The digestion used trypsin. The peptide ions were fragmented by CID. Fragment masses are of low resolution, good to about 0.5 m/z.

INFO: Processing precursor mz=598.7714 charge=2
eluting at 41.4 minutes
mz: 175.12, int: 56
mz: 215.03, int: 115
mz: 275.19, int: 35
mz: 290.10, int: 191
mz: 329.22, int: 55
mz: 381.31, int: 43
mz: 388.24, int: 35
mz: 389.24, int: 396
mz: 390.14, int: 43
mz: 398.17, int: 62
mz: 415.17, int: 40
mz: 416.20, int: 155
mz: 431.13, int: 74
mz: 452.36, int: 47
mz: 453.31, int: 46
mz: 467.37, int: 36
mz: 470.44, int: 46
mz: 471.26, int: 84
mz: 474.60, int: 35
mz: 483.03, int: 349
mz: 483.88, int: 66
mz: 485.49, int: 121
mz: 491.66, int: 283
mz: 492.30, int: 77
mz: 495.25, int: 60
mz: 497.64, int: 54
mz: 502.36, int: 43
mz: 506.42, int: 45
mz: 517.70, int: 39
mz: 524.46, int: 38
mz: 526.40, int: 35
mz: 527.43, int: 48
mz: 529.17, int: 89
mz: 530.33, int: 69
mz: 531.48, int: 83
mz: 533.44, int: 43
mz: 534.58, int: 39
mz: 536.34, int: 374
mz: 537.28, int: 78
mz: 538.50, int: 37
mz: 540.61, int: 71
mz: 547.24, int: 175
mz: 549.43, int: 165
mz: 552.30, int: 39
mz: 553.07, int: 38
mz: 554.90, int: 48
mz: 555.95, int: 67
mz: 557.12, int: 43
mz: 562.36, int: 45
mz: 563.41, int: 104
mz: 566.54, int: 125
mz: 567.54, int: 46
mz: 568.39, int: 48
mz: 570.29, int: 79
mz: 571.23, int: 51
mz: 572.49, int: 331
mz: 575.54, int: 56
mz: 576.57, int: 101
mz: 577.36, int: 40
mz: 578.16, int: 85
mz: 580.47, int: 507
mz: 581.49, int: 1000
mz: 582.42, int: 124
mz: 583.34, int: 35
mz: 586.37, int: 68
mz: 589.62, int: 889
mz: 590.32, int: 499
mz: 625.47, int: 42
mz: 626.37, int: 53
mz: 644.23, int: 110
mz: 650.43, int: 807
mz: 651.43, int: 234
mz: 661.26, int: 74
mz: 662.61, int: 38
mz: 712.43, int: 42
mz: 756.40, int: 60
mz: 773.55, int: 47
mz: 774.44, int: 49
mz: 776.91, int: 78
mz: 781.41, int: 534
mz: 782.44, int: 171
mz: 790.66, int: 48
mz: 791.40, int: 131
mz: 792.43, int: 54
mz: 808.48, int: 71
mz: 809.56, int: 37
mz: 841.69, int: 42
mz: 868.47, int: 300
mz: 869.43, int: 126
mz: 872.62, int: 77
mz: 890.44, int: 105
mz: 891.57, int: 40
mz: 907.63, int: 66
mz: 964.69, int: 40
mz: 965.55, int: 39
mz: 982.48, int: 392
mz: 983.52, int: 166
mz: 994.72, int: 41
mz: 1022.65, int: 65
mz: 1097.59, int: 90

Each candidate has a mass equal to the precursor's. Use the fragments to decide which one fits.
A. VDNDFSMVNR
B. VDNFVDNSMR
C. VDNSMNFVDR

Answer: C (VDNSMNFVDR). Count the b and y ions that match: 11 for A, 11 for B and 19 for C.

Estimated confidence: 99%
Marked peaks: 175.12 y1+; 290.10 y2+; 389.24 y3+; 536.34 y4+; 650.43 y5+; 781.41 y6+; 868.47 y7+; 982.48 y8+; 491.66 y8++; 1097.59 y9+; 549.43 y9++; 215.03 b2+; 329.22 b3+; 416.20 b4+; 547.24 b5+; 661.26 b6+; 808.48 b7+; 398.17 b4-H2O+; 529.17 b5-H2O+; 644.23 b6-NH3+; 791.40 b7-NH3+; 890.44 b8-NH3+; 388.24 a4+; 589.62 parent-H2O++; 390.14 y3+ M+1; 537.28 y4+ M+1; 651.43 y5+ M+1; 782.44 y6+ M+1; 792.43 b7-NH3+ M+1; 809.56 b7+ M+1; 869.43 y7+ M+1; 891.57 b8-NH3+ M+1; 983.52 y8+ M+1